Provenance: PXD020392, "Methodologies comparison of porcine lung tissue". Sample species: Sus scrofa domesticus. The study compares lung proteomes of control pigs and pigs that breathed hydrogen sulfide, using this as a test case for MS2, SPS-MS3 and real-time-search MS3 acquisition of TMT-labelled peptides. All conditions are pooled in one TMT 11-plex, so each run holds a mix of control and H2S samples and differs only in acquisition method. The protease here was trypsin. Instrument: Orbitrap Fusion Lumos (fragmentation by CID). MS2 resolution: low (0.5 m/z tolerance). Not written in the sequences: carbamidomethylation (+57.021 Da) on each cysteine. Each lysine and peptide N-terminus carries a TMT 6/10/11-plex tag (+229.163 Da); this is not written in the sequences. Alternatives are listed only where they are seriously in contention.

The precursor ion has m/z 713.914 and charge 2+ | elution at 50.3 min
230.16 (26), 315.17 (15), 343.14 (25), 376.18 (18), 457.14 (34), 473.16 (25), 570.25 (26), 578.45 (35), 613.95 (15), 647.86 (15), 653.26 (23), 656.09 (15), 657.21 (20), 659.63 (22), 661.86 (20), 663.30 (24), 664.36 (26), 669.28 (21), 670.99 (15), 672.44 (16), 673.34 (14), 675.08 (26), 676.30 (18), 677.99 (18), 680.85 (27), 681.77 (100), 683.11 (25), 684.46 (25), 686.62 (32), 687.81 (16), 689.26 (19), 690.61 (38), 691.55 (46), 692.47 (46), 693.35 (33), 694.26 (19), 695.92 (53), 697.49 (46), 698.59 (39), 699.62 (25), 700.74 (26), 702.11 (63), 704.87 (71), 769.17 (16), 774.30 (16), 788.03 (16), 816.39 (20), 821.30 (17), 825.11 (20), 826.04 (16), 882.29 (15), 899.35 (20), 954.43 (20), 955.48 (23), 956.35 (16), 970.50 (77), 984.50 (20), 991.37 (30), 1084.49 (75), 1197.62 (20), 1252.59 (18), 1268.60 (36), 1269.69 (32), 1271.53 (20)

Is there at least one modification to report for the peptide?
None.

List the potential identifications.
INPVTAENALR 99%

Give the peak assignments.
{"y9": 970.50, "y10": 1084.49, "p-H2O++": 704.87, "b2": 457.14, "y4": 473.16, "b1": 343.14, "b4": 653.26, "b7": 954.43, "b10": 1252.59, "y7": 774.30, "a1": 315.17}

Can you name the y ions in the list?
y4, y7, y9 and y10.

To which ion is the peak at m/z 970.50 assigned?
The annotation at m/z 970.50 is y9, which stands for the last 9 residues (PVTAENALR), charge 1+.

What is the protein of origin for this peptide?
Neurobeachin-like 1 (NBEAL1, A0A0B8RVP4), residues 1513 to 1523.

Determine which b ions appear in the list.
b1, b2, b4, b7 and b10.